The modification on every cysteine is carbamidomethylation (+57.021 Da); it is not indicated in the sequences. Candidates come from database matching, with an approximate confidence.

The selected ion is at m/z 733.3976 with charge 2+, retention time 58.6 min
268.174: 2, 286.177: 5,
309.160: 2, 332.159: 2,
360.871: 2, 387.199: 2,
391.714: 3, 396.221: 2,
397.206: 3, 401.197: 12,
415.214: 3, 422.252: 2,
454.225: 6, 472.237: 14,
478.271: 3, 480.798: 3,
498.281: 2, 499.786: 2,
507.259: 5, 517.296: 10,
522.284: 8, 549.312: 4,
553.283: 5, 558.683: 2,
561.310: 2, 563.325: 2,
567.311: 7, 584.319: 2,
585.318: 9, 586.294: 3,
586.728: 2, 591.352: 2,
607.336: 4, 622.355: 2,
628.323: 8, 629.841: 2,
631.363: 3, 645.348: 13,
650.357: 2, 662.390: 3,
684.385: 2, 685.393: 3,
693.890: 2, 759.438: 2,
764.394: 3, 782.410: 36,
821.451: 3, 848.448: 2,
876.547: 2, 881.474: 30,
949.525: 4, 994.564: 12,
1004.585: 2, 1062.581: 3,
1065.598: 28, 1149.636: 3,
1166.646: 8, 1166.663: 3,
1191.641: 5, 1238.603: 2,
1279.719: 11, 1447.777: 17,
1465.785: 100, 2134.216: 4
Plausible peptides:
1) GELTALVHQLQEK [confident, 99%]
Molecular formula: C64H108N18O21
Error: -8.9 ppm
Neutral mass: 1464.781 Da
Residues whose order the peaks leave open: G1-E2, Q11-K13
Identified fragments:
1465.785,p+
782.410,y6+
881.474,y7+
1065.598,y9+
472.237,b5+
645.348,y5+
994.564,y8+
401.197,b4+
1279.719,y11+
517.296,y4+
585.318,b6+
1166.646,y10+
628.323,y5-NH3+
567.311,b6-H2O+
454.225,b5-H2O+
949.525,b9+
1149.636,y10-NH3+
391.714,y6++
415.214,internal ELTA
478.271,internal LVHQ
1062.581,b10+
821.451,b8+
764.394,y6-H2O+
631.363,y11-H2O++
684.385,b7+

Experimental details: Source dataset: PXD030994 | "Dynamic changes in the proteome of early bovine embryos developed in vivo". Biological source: Bos taurus. Enzyme used for proteolysis: trypsin. Instrument = timsTOF Pro.